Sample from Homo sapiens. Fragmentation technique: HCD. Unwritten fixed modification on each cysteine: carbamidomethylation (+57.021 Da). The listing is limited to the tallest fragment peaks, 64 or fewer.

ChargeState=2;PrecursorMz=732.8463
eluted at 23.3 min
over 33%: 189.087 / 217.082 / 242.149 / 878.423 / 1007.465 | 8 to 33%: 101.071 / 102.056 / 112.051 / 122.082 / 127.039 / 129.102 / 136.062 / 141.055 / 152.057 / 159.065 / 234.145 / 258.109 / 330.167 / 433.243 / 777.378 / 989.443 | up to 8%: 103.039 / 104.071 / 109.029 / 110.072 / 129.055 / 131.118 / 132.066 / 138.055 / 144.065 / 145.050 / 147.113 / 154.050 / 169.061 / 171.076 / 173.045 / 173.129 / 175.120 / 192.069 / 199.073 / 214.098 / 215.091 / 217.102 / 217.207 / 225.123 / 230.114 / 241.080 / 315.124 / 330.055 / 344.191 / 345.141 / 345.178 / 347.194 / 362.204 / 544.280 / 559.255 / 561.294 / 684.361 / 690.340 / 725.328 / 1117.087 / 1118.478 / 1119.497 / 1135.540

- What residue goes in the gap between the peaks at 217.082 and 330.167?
  The residue mass of leucine or isoleucine (L/I) is 113.084, which matches the gap of 113.085.

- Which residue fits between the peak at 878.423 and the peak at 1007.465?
  Difference 129.042, in line with glutamate (E) (residue mass 129.043).

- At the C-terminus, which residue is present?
  Lysine, K.

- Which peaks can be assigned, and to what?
  147.113,y1
234.145,y2
362.204,y3
433.243,y4
561.294,y5
690.340,y6
777.378,y7
878.423,y8
1007.465,y9
1135.540,y10
217.082,b2
330.167,b3
129.102,y1-18
344.191,y3-18
345.178,y3-17
544.280,y5-17
989.443,y9-18
559.255,y10-18^2
199.073,b2-18
189.087,a2
230.114,internal QE-28
242.149,internal LQ
258.109,internal QE
345.141,internal SEQ
101.071,imm. Q
102.056,imm. E

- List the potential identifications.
  SELQETSEQAQSK, 99%

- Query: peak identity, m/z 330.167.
  m/z 330.167 = b3; the first 3 residues (SEL), charge 1+.

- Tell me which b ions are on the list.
  b2 and b3.

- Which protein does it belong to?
  FK506-binding protein 15 (FKBP15, Q5T1M5), residues 695 to 707.